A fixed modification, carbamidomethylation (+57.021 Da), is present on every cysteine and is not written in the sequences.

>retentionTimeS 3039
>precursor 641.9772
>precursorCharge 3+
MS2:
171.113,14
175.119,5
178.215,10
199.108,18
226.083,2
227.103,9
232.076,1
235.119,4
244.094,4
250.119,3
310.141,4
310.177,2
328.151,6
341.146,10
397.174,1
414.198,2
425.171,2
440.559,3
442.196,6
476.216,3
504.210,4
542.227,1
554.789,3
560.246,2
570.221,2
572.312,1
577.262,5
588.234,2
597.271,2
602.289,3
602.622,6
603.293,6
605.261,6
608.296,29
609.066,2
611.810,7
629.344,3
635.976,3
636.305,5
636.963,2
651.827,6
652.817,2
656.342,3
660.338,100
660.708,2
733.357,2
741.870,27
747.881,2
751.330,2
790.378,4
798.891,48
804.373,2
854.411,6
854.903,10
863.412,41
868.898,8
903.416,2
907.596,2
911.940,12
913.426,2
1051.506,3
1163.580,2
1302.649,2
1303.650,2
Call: TPENYPNGGLIRNYCR (confidence 99%)
PTMs: only the fixed ones
Error: +2.1 ppm
Share of listed intensity explained: 83%
Cleavages seen: 8 of 15
Neutral mass: 1922.910 Da
Residues whose order the peaks leave open: G8-C15
Fragment ions: y1 175.119, y9 2+ 554.789, y10 2+ 611.810, y11 2+ 660.338, y12 2+ 741.870, y13 2+ 798.891, y14 2+ 863.412, y15 2+ 911.940, y15 3+ 608.296, b2 199.108, b3 328.151, b4 442.196, b5 605.261, y5-NH3 751.330, y10-NH3 2+ 603.293, y11-NH3 1302.649, y11-NH3 2+ 651.827, y12-NH3 2+ 733.357, y13-NH3 2+ 790.378, y14-H2O 2+ 854.411, y14-NH3 2+ 854.903, b3-H2O 310.141, b4-NH3 425.171, b5-NH3 588.234, a2 171.113, a4 414.198, a5 577.262, precursor-H2O 3+ 635.976, precursor-NH3 3+ 636.305, internal EN-H2O 226.083, internal PE 227.103, internal EN 244.094, internal PEN 341.146, internal PENY 504.210, y11-NH3 iso1 1303.650

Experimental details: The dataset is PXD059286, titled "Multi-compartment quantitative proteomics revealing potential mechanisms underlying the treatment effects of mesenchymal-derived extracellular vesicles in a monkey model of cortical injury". In terms of species, the sample is from Macaca mulatta. The sample: material: depleted plasma; health: cortical injury of primary motor cortex; time: 14 days after injury (before second infusion). Digested with trypsin. Fragmentation: HCD; instrument: Orbitrap Fusion Lumos.